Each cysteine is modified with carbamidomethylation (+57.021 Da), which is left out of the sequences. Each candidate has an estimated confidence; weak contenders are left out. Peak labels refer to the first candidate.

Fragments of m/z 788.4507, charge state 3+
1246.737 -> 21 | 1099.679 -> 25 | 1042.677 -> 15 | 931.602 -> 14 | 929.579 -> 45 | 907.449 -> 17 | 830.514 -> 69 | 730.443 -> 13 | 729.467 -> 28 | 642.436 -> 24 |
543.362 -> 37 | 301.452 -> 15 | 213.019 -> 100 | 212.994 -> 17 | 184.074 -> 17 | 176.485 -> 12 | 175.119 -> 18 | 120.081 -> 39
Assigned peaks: 175.119 y1; 543.362 y5; 642.436 y6; 729.467 y7; 830.514 y8; 929.579 y9; 1042.677 y10; 1099.679 y11; 1246.737 y12; 907.449 b9; 120.081 F immonium
Possible sequences:
1. VSSFATSINPLFGIVTSVVAVVR (confidence 90%)
Formula: C109H179N27O31
Error: +1.8 ppm
Explained intensity: 64%
Bonds covered: 10 of 22
From protein: Rapunzel 2 (rpz2, B9VEN1)
Position in protein: 21-43
Species: Danio rerio
Measured neutral mass: 2362.330 Da
Residues whose order the peaks leave open: V1-N9, P10-L11, V19-V22

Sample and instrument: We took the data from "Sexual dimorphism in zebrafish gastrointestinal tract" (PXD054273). The sample analysed here came from Danio rerio. Recorded for this sample: material: gastrointestinal tract. The digesting enzyme was trypsin. The measurements used Q Exactive HF as the mass spectrometer and HCD for fragmentation.